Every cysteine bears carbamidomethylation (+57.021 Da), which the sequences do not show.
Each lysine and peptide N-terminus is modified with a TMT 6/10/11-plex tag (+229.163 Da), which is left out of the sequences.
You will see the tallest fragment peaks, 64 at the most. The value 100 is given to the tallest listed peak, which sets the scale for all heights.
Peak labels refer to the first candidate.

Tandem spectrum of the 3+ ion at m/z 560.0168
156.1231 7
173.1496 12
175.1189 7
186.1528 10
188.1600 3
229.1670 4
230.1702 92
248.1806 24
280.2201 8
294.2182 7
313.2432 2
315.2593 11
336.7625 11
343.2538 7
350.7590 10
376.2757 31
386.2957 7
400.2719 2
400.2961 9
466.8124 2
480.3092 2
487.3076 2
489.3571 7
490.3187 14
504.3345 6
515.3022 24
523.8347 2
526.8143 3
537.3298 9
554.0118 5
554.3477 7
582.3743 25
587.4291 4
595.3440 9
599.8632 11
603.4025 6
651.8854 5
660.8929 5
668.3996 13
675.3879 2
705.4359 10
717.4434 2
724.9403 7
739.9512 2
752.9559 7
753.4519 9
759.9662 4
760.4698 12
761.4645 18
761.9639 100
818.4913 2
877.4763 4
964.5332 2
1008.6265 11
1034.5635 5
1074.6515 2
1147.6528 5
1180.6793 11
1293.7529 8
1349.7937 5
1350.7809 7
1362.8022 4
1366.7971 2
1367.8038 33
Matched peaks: 376.2757 y1; 489.3571 y2; 705.4359 y4; 582.3743 y6^2; 668.3996 y8^2; 343.2538 b1; 400.2719 b2; 515.3022 b3; 487.3076 b5^2; 595.3440 b7^2; 651.8854 b8^2; 315.2593 a1; 554.0118 p-18^3; 554.3477 p-17^3; 675.3879 int(TKSE); 230.1702 whole tag
Peptide call: IGDTKSEIK
Estimated confidence: firm
Modified residues: only the fixed ones
Molecular formula: C66[13C]12H135N14[15N]3O22
Monoisotopic mass: 1677.0281 Da
Mass error: +0.3 ppm
Bonds covered: 6 of 8
Protein's organism: Homo sapiens

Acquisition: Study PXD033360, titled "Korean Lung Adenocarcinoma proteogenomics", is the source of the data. Sample organism: Homo sapiens. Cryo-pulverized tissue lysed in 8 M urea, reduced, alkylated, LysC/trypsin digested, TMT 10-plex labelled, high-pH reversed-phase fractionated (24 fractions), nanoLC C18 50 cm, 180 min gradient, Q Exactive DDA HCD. Sample conditions: material: lung tissue; clinical group: never-smoker lung adenocarcinoma without EGFR or ALK alteration; extract: tryptic peptides, high-pH reversed-phase fraction, global proteome; fraction: 5. Peptides were generated by digestion with trypsin. Note that the data were acquired on Q Exactive with HCD fragmentation.